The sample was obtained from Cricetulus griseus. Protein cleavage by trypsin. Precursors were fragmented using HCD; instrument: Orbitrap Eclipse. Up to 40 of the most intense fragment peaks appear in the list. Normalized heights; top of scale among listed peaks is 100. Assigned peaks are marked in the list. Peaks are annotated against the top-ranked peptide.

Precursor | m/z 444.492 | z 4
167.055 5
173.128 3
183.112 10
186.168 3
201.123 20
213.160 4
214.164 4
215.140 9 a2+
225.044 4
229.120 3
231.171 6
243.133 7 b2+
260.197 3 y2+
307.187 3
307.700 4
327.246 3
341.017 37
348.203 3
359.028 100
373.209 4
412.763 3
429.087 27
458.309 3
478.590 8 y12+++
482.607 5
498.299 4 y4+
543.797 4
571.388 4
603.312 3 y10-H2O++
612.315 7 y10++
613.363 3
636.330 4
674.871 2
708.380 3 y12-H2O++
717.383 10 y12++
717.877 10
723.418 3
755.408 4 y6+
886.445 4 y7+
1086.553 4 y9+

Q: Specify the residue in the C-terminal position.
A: K, lysine.

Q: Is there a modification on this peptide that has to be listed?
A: No modification to report.

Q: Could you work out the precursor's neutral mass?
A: The value is 1773.939 Da, the product of (m/z − 1.00728) and 4.

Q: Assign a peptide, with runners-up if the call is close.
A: IEVPLHSLMEQTHLK 99%

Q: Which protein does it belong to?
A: Heat shock protein 105 kDa (HSPH1, Q60446), residues 317 to 331; the same sequence is also encoded elsewhere (other genes: 1).

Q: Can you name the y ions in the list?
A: y2, y4, y6, y7, y9, y10 and y12.